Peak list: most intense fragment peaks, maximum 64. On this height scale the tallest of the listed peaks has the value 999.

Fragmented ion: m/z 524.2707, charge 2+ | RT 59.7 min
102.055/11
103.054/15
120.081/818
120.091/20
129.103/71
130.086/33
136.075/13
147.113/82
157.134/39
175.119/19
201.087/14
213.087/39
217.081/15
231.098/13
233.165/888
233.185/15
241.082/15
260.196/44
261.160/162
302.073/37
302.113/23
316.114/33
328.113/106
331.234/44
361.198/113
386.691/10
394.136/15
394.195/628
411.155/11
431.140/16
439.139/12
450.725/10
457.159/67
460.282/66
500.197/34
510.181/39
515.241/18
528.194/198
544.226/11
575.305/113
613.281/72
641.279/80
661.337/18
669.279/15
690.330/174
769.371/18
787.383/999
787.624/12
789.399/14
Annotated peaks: 102.055 [immonium E] | 120.081 [immonium F] | 129.103 [y1-18] | 130.086 [y1-17] | 147.113 [y1] | 201.087 [EA internal] | 213.087 [PD internal] | 233.165 [a2] | 260.196 [y2] | 261.160 [b2] | 316.114 [DEA internal] | 328.113 [PDD internal] | 331.234 [y3] | 394.195 [y7^2] | 431.140 [DDEA internal] | 457.159 [PDDE internal] | 528.194 [PDDEA internal] | 575.305 [y5] | 641.279 [PDDEAL internal] | 690.330 [y6] | 769.371 [y7-18] | 787.383 [y7]
Best hit: FLPDDEALK
Assignment confidence: confident, 99%
Alternatives: nothing close
Chemical formula: C48H74N10O16 | Theoretical neutral mass: 1046.5284 Da | Share of listed intensity explained: 87% | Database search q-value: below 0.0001 | Precursor neutral mass: 1046.527 Da | Order not fixed by the main ion series: F1-L2, D5-E6

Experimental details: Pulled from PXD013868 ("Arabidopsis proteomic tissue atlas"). Sample: Arabidopsis thaliana. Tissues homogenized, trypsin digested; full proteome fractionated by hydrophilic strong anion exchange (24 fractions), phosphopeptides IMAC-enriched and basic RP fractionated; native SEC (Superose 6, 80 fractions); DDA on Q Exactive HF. The sample: strain: Columbia-0; genotype: wild type. For digestion, trypsin was used. Recorded with HCD fragmentation (instrument: Q Exactive HF).